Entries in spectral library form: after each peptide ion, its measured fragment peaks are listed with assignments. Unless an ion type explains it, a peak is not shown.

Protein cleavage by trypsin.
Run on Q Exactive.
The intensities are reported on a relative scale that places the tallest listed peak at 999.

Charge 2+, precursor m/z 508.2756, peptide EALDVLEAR
(886.498 30) [y8];
(815.469 169) [y7];
(702.382 448) [y6];
(587.354 293) [y5];
(488.285 396) [y4];
(411.189 169) [b4-H2O];
(375.202 170) [y3];
(328.187 35) [int(LDV)];
(300.159 27) [int(ALD)];
(296.162 88) [b3-H2O];
(246.157 237) [y2];
(229.118 131) [int(LD)];
(201.124 42) [int(LD-CO)];
(201.088 234) [b2];
(185.130 189) [int(AL)];
(183.077 92) [b2-H2O];
(175.120 169) [y1];
(173.093 246) [a2];
(157.134 283) [int(AL-CO)];
(102.056 68) [a1];
(86.097 999) [imm L/I];
(84.046 41) [imm E-H2O];
(72.082 213) [imm V]
Reliability: 99%

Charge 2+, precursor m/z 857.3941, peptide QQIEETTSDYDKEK
(1457.661 422) [y12];
(1344.589 460) [y11];
(1326.566 191) [y11-H2O];
(1215.546 350) [y10];
(1086.505 313) [y9];
(985.465 210) [y8];
(884.407 218) [y7];
(848.395 999) [precursor-H2O++];
(797.383 94) [y6];
(775.341 79) [b13-H2O++];
(729.342 96) [b6];
(682.348 244) [y5];
(519.282 104) [y4];
(404.254 213) [y3];
(353.185 347) [b3-NH3];
(352.200 110) [b3-H2O];
(276.157 88) [y2];
(258.147 67) [y2-H2O];
(257.125 388) [b2];
(243.136 103) [int(IE)];
(240.101 378) [b2-NH3];
(239.115 280) [b2-H2O];
(147.114 62) [y1];
(129.103 121) [y1-H2O]
Reliability: 99%